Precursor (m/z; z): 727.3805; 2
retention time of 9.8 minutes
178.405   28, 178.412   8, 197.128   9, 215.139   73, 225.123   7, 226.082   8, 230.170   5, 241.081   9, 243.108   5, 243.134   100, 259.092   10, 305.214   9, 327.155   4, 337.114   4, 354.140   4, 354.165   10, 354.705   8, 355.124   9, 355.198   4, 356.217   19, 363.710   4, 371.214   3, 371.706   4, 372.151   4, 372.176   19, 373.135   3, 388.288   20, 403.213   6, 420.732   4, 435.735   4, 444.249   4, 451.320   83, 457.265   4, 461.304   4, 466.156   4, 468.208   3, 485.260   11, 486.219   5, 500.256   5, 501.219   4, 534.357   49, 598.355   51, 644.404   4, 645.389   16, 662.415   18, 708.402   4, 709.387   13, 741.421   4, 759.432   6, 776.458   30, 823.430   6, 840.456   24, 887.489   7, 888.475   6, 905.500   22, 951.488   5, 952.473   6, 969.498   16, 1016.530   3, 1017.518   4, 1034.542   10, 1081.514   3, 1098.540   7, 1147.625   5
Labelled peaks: 215.139 (a2) | 225.123 (b2-H2O) | 241.081 (int. EE-H2O) | 243.108 (int. NQ) | 243.134 (b2) | 259.092 (int. EE) | 305.214 (tag ion) | 354.140 (int. ENQ-H2O) | 354.165 (int. ELE-H2O) | 355.124 (int. EEN-H2O) | 356.217 (b3) | 372.151 (int. ENQ) | 372.176 (int. ELE) | 373.135 (int. EEN) | 420.732 (y4²⁺) | 451.320 (y1) | 457.265 (a4) | 485.260 (b4) | 486.219 (int. LEEN) | 501.219 (int. ELEE) | 534.357 (y2-CH4SO) | 598.355 (y2) | 662.415 (y3-CH4SO) | 708.402 (y3-H2O) | 709.387 (y3-NH3) | 776.458 (y4-CH4SO) | 823.430 (y4-NH3) | 840.456 (y4) | 905.500 (y5-CH4SO) | 951.488 (y5-H2O) | 952.473 (y5-NH3) | 969.498 (y5) | 1034.542 (y6-CH4SO) | 1081.514 (y6-NH3) | 1098.540 (y6) | 1147.625 (y7-CH4SO)
Peptide candidates:
* LELEENQM(ox)K(tmtpro) - 99%
Chemical formula: C55[13C]7H105N13[15N]2O22S; Share of listed intensity explained: 78%; Bonds covered: 6 of 8

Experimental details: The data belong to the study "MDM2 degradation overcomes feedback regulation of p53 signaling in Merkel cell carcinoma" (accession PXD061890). In terms of species, the sample is from Homo sapiens. Cells lysed in 8 M urea/EPPS, reduced (TCEP), alkylated (iodoacetamide), methanol-chloroform precipitated, trypsin digested, TMT labelled and fractionated; analysed on Orbitrap Fusion Lumos. For digestion, trypsin was used. Precursors were fragmented using HCD; instrument: Orbitrap Fusion Lumos.